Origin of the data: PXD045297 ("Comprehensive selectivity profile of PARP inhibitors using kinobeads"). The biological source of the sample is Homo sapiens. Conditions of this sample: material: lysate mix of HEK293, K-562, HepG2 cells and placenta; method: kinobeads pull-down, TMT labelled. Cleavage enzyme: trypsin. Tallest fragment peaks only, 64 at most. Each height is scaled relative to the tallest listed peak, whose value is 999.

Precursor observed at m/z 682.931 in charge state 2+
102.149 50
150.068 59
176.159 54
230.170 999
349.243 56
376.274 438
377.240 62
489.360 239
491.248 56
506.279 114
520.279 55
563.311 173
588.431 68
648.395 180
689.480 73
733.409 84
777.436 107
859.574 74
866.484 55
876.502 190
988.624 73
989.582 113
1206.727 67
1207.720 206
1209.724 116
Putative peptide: [TMT6plex]-FEGLTVLK[TMT6plex] (almost certain, 99%)
Elemental formula: C59[13C]8H111N11[15N]2O16; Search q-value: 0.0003; Protein match: Prolyl 3-hydroxylase 3 (P3H3, Q8IVL6); Residues: 510-517; Taxon: Homo sapiens; Precursor neutral mass: 1363.847 Da; Residues whose order the peaks leave open: none
Assignments:
  230.170 cleaved tag
  349.243 a(1)
  376.274 y(1)
  377.240 b(1)
  489.360 y(2)
  506.279 b(2)
  563.311 b(3)
  588.431 y(3)
  689.480 y(4)
  777.436 b(5)
  859.574 y(6)
  876.502 b(6)
  988.624 y(7)
  989.582 b(7)